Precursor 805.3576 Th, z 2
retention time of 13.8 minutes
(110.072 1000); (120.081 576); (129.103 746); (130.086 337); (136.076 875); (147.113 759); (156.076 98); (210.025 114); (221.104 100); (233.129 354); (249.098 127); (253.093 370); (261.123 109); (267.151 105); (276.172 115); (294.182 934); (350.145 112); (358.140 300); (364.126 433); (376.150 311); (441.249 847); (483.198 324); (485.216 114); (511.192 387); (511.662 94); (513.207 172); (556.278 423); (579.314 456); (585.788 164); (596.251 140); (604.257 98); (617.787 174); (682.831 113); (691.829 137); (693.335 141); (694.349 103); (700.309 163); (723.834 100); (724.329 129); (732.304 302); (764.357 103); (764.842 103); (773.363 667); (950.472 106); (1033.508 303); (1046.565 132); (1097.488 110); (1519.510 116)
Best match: YPDHM(ox)KQ(deam)HDFFK
Posterior probability: 98%
PTMs: oxidation on M5 and deamidation on Q7; Molecular formula: C74H100N18O21S; Calculated mass: 1608.7031 Da; Bonds covered: 10 of 11; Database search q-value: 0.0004; Neutral mass: 1608.701 Da
Fragment matches:
110.07 → immonium H
120.08 → immonium F
129.10 → y1-H2O+
130.09 → y1-NH3+
136.08 → immonium Y
147.11 → y1+
233.13 → a2+
253.09 → int(DH)
261.12 → b2+
276.17 → y2-H2O+
294.18 → y2+
350.15 → int(PDH)
358.14 → b3-H2O+
376.15 → b3+
441.25 → y3+
485.22 → a4+
513.21 → b4+
556.28 → y4+
585.79 → y9-CH4SO++
617.79 → y9++
691.83 → y11-CH4SO++
693.34 → y5+
723.83 → y11++
724.33 → y11++ 13C
732.30 → b11++
773.36 → precursor-CH4SO++
950.47 → y7+
1033.51 → y8-CH4SO+

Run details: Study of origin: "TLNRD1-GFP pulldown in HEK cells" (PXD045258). The sample derives from Homo sapiens. GFP-Trap pulldown from HEK293T lysates; SDS-PAGE short run, lanes cut into five bands, in-gel reduction, alkylation and trypsin digestion; nano-LC C18 30-min gradient on Q Exactive, top-10 DDA HCD. Sample conditions: strain: HEK293T; material: cell lysate; genotype: transient expression of GFP; treatment: GFP bait (control); medium: DMEM with 10% fetal bovine serum; extract: GFP-Trap pulldown. The digest was prepared with trypsin. Instrument: Orbitrap Fusion Lumos (fragmentation by HCD).